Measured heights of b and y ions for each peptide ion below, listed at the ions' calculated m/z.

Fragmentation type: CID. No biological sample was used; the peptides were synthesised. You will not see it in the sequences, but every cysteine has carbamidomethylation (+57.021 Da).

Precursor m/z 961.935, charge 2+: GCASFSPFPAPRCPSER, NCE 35
289.096 [2] [b3] 304.162 [4] [y2] 376.129 [8] [b4] 391.194 [5] [y3] 488.246 [40] [y4] 523.197 [13] [b5] 535.264 [14] [y9^2+] 610.229 [7] [b6]
638.301 [14] [b12^2+] 648.277 [35] [y5] 657.325 [29] [y11^2+] 700.841 [45] [y12^2+] 707.282 [21] [b7] 718.316 [6] [b13^2+] 774.375 [19] [y13^2+] 804.378 [5] [y6]
810.358 [24] [b15^2+] 853.409 [39] [y15^2+] 854.350 [21] [b8] 874.880 [13] [b16^2+] 901.431 [38] [y7] 933.425 [31] [y16^2+] 951.403 [3] [b9] 972.468 [4] [y8]
1022.440 [13] [b10] 1069.521 [14] [y9] 1119.493 [1] [b11] 1216.589 [4] [y10] 1275.594 [24] [b12] 1313.642 [8] [y11] 1400.674 [55] [y12] 1435.625 [28] [b13]
1532.677 [2] [b14] 1619.709 [8] [b15] 1634.774 [1] [y14] 1705.812 [2] [y15] 1748.752 [100] [b16]

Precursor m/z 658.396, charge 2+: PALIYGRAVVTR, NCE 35
276.167 [15] [y2] 282.181 [93] [b3] 351.224 [8] [y6^2+] 375.235 [21] [y3] 386.229 [3] [b7^2+] 395.265 [27] [b4] 421.748 [4] [b8^2+] 461.267 [16] [y8^2+]
471.282 [10] [b9^2+] 474.303 [16] [y4] 517.809 [13] [y9^2+] 545.341 [76] [y5] 558.329 [22] [b5] 571.340 [17] [b11^2+] 574.351 [29] [y10^2+] 609.870 [24] [y11^2+]
615.350 [16] [b6] 701.442 [6] [y6] 758.463 [14] [y7] 771.451 [31] [b7] 842.488 [16] [b8] 921.526 [21] [y8] 941.557 [46] [b9] 1034.611 [10] [y9]
1040.625 [58] [b10] 1141.673 [100] [b11] 1147.695 [2] [y10] 1218.732 [8] [y11]

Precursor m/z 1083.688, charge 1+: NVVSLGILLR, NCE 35
313.187 [24] [b3] 400.219 [4] [b4] 401.287 [28] [y3] 513.303 [3] [b5] 514.371 [11] [y4] 570.325 [100] [b6] 571.393 [39] [y5] 683.409 [54] [b7]
684.477 [69] [y6] 771.509 [53] [y7] 796.493 [72] [b8] 870.577 [39] [y8] 909.577 [27] [b9] 969.646 [35] [y9]

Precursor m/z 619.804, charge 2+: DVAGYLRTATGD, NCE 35
191.066 [7] [y2] 215.103 [14] [b2] 286.140 [11] [b3] 292.114 [36] [y3] 343.161 [11] [b4] 363.151 [5] [y4] 367.196 [1] [y7^2+] 388.208 [1] [b7^2+]
438.732 [1] [b8^2+] 448.727 [3] [y8^2+] 464.199 [18] [y5] 474.251 [9] [b9^2+] 477.238 [3] [y9^2+] 506.225 [40] [b5] 512.757 [100] [y10^2+] 524.775 [46] [b10^2+]
553.285 [18] [b11^2+] 562.291 [5] [y11^2+] 619.309 [1] [b6] 733.384 [87] [y7] 775.410 [24] [b7] 876.457 [9] [b8] 896.447 [20] [y8] 947.495 [73] [b9]
953.469 [41] [y9] 1024.506 [34] [y10] 1048.542 [25] [b10] 1105.564 [1] [b11]

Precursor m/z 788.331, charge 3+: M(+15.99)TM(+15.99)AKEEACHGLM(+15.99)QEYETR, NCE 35
249.090 [5] [b2] 276.167 [35] [y2] 298.133 [4] [b5^2+] 362.654 [3] [b6^2+] 396.126 [4] [b3] 405.209 [9] [y3] 413.190 [5] [y6^2+] 427.175 [5] [b7^2+]
462.694 [7] [b8^2+] 467.163 [13] [b4] 486.708 [8] [y7^2+] 542.709 [4] [b9^2+] 543.250 [7] [y8^2+] 568.273 [39] [y4] 571.761 [15] [y9^2+] 595.258 [10] [b5]
611.238 [30] [b10^2+] 639.749 [77] [b11^2+] 640.290 [68] [y10^2+] 696.291 [43] [b12^2+] 697.315 [43] [y5] 720.306 [31] [y11^2+] 724.300 [77] [b6] 755.824 [100] [y12^2+]
769.809 [38] [b13^2+] 820.346 [27] [y13^2+] 825.374 [49] [y6] 833.838 [5] [b14^2+] 853.343 [18] [b7] 884.867 [48] [y14^2+] 898.360 [27] [b15^2+] 924.380 [7] [b8]
948.914 [26] [y15^2+] 972.409 [44] [y7] 1057.951 [27] [y17^2+] 1084.411 [20] [b9] 1085.493 [24] [y8] 1094.936 [12] [b18^2+] 1142.515 [80] [y9] 1221.470 [8] [b10]
1279.574 [6] [y10] 1391.575 [2] [b12] 1439.604 [2] [y11] 1510.641 [1] [y12]

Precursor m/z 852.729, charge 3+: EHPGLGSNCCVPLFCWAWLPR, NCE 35
267.109 [2] [b2] 272.172 [14] [y2] 286.171 [1] [y4^2+] 296.148 [2] [b6^2+] 364.162 [2] [b3] 385.256 [19] [y3] 414.729 [1] [y6^2+] 421.183 [3] [b4]
494.745 [7] [y7^2+] 534.267 [7] [b5] 556.716 [5] [b10^2+] 568.279 [7] [y8^2+] 571.335 [30] [y4] 591.289 [10] [b6] 606.250 [41] [b11^2+] 642.372 [22] [y5]
654.777 [8] [b12^2+] 673.347 [100] [y10^2+] 678.321 [10] [b7] 711.319 [23] [b13^2+] 722.882 [14] [y11^2+] 784.853 [32] [b14^2+] 792.363 [17] [b8] 802.897 [22] [y12^2+]
828.452 [40] [y6] 864.868 [8] [b15^2+] 939.934 [8] [y14^2+] 952.394 [8] [b9] 957.908 [13] [b16^2+] 983.450 [11] [y15^2+] 988.482 [32] [y7] 993.426 [24] [b17^2+]
1011.960 [7] [y16^2+] 1068.502 [10] [y17^2+] 1086.466 [55] [b18^2+] 1135.551 [29] [y8] 1143.008 [99] [b19^2+] 1145.540 [13] [y19^2+] 1191.534 [11] [b20^2+] 1211.493 [42] [b11]
1248.635 [6] [y9] 1308.546 [2] [b12] 1345.687 [58] [y10] 1421.630 [3] [b13] 1444.756 [3] [y11] 1568.698 [3] [b14] 1728.729 [1] [b15] 1764.817 [1] [y13]
1965.892 [1] [y15]

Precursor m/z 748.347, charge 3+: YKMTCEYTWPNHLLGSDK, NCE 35
212.107 [1] [b3^2+] 260.142 [1] [y5^2+] 262.140 [3] [y2] 292.166 [20] [b2] 349.172 [6] [y3] 385.214 [5] [y7^2+] 406.193 [14] [y4] 407.167 [2] [b6^2+]
423.206 [15] [b3] 442.235 [5] [y8^2+] 490.762 [46] [y9^2+] 519.277 [18] [y5] 524.254 [5] [b4] 539.223 [3] [b8^2+] 583.801 [27] [y10^2+] 632.262 [24] [b9^2+]
632.361 [24] [y6] 634.325 [9] [y11^2+] 684.284 [15] [b5] 715.857 [35] [y12^2+] 737.810 [2] [b11^2+] 769.420 [14] [y7] 780.378 [7] [y13^2+] 806.340 [8] [b12^2+]
813.327 [11] [b6] 860.393 [17] [y14^2+] 862.882 [7] [b13^2+] 883.463 [12] [y8] 910.917 [59] [y15^2+] 919.424 [18] [b14^2+] 947.934 [2] [b15^2+] 980.516 [100] [y9]
991.450 [4] [b16^2+] 1040.485 [10] [y17^2+] 1077.438 [26] [b8] 1166.595 [9] [y10] 1263.517 [24] [b9] 1267.643 [7] [y11] 1430.706 [2] [y12] 1474.613 [1] [b11]

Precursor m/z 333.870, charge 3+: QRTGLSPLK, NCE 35
143.087 [1] [b2^2+] 147.113 [6] [y1] 179.128 [8] [y3^2+] 222.122 [1] [b4^2+] 222.644 [19] [y4^2+] 260.197 [3] [y2] 278.664 [11] [b5^2+] 279.186 [7] [y5^2+]
285.167 [2] [b2] 322.180 [100] [b6^2+] 357.250 [39] [y3] 358.221 [8] [y7^2+] 370.706 [26] [b7^2+] 386.215 [5] [b3] 427.248 [13] [b8^2+] 436.272 [14] [y8^2+]
444.282 [52] [y4] 556.320 [6] [b5] 557.366 [3] [y5] 614.387 [1] [y6] 643.352 [2] [b6] 715.435 [1] [y7] 740.405 [1] [b7]

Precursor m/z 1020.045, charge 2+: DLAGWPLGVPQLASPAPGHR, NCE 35
300.155 [1] [b3] 312.178 [1] [y2] 357.177 [2] [b4] 369.199 [1] [y3] 466.252 [8] [y4] 517.281 [1] [y10^2+] 537.289 [1] [y5] 543.256 [6] [b5]
565.807 [2] [y11^2+] 615.341 [1] [y12^2+] 634.342 [13] [y6] 640.309 [1] [b6] 643.852 [1] [y13^2+] 700.394 [1] [y14^2+] 721.374 [15] [y7] 748.920 [35] [y15^2+]
753.393 [2] [b7] 792.411 [8] [y8] 810.414 [3] [b8] 905.495 [8] [y9] 905.989 [8] [y18^2+] 909.483 [21] [b9] 1006.536 [1] [b10] 1033.554 [1] [y10]
1130.607 [100] [y11] 1134.594 [1] [b11] 1229.675 [6] [y12] 1247.678 [2] [b12] 1286.696 [16] [y13] 1318.715 [4] [b13] 1399.781 [3] [y14] 1405.747 [3] [b14]
1496.833 [45] [y15] 1502.800 [1] [b15] 1573.837 [3] [b16] 1670.890 [1] [b17] 1682.912 [1] [y16] 1739.934 [1] [y17] 1864.970 [3] [b19]